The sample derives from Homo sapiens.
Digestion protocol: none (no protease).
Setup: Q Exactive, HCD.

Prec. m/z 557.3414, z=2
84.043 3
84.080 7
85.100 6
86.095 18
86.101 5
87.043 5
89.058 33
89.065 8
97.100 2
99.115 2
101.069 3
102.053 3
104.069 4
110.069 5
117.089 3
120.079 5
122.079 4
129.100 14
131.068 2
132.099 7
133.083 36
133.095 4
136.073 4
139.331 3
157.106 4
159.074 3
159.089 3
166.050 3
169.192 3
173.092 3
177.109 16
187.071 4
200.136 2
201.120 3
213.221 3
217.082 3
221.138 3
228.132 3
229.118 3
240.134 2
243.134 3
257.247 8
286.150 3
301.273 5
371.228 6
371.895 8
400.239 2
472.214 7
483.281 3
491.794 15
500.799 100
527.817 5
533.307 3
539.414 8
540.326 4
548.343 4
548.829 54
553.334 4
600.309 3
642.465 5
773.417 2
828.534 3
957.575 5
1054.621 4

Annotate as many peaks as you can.
precursor-NH3(2+) 548.83
Imm-L/I 86.10
b8(2+) 491.79
y1 132.10
Imm-K-NH3 84.08
b4 472.21
EKL internal 371.23
y5 642.47
y8 957.58
b8-NH3(2+) 483.28
Imm-E 102.05
Imm-E-H2O 84.04
b5 600.31
y7 828.53
b2 286.15

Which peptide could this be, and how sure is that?
1. REGEKLIRL (0.99)

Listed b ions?
b2, b4, b5 and b8.

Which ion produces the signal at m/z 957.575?
The peak at m/z 957.575 is assigned to y8, which represents the last 8 residues (EGEKLIRL), charge 1+.

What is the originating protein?
Interferon-induced GTP-binding protein Mx1 (MX1, P20591), residues 515 to 523.

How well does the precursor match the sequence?
m/z calculated: 557.3406. Resulting error: +1.5 ppm.